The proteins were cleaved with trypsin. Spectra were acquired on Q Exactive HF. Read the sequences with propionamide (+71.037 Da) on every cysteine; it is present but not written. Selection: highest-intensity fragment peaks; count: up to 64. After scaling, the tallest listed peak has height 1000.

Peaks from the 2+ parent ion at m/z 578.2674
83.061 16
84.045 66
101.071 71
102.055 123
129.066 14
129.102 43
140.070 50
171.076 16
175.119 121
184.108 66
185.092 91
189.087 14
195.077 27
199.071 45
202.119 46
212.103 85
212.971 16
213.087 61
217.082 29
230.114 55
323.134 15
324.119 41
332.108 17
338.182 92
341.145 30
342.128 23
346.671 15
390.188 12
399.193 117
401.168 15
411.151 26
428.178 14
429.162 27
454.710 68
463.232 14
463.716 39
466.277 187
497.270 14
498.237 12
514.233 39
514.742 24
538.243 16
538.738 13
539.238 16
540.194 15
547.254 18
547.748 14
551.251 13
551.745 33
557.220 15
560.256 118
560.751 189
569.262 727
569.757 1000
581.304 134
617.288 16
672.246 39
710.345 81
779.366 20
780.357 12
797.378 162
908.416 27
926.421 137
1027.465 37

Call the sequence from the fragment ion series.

From precursor m/z 578.2674 and charge 2+, the neutral mass comes to 1154.520 Da.

y ions in order from the C-terminus, measured from water plus a proton (19.018):
y1 175.119: +156.101 = R
y2 338.182: +163.063 = Y
y3 466.277: +128.095 = K
y4 581.304: +115.027 = D
y5 710.345: +129.041 = E
y6 797.378: +87.033 = S
y7 926.421: +129.043 = E
y8 1027.465: +101.044 = T
End of the y ladder to MH+: 128.06 = Q

The peptide comes out as QTESEDKYR, calculated mass 1154.520 Da.

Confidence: secure, 99%
Identified fragments: 175.119 y1; 338.182 y2; 466.277 y3; 581.304 y4; 710.345 y5; 797.378 y6; 399.193 y6²⁺; 926.421 y7; 463.716 y7²⁺; 1027.465 y8; 514.233 y8²⁺; 230.114 b2; 346.671 y5-H2O²⁺; 779.366 y6-H2O; 780.357 y6-NH3; 390.188 y6-H2O²⁺; 908.416 y7-H2O; 454.710 y7-H2O²⁺; 212.103 b2-H2O; 213.087 b2-NH3; 341.145 b3-H2O; 342.128 b3-NH3; 428.178 b4-H2O; 429.162 b4-NH3; 557.220 b5-H2O; 672.246 b6-H2O; 401.168 b7-NH3²⁺; 101.071 a1; 202.119 a2; 569.262 precursor-H2O²⁺; 569.757 precursor-NH3²⁺; 189.087 ES-CO internal; 199.071 ES-H2O internal; 217.082 ES internal; 332.108 SED internal; 84.045 imm(E-H2O); 102.055 imm(E)